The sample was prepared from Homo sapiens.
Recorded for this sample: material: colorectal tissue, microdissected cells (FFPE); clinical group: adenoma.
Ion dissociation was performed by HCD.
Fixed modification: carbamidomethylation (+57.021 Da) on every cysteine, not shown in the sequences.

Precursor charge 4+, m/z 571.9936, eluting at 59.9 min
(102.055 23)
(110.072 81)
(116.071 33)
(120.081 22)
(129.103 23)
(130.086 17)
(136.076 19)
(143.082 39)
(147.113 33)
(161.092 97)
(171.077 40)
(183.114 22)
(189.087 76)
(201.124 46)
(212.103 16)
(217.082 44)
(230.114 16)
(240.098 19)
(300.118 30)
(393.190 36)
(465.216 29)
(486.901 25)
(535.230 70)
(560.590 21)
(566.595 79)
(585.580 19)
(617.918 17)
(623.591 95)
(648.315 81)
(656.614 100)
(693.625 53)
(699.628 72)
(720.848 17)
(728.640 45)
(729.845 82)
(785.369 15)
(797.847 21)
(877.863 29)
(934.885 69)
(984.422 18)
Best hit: TSEVNCYRCGESGHLAREC (confidence 99%)
Calculated monoisotopic mass: 2283.9419 Da | Cleavages seen: 10 of 18 | Protein match: CCHC-type zinc finger nucleic acid binding protein (CNBP, P62633) | Residues: 153-171 | Measured neutral mass: 2283.945 Da | Order taken from the database: Y7-E11, S12-G13, A16-C19
Explained peaks: 102.055 E immonium, 110.072 H immonium, 136.076 Y immonium, 161.092 a2, 171.077 b2-H2O, 189.087 b2, 217.082 SE internal, 300.118 b3-H2O, 393.190 y6^2+, 465.216 y8^2+, 535.230 y4, 585.580 y14^3+, 623.591 y15^3+, 648.315 y5, 656.614 y16^3+, 699.628 y17^3+, 728.640 y18^3+, 785.369 y6, 797.847 y13^2+, 877.863 y14^2+, 934.885 y15^2+, 984.422 y16^2+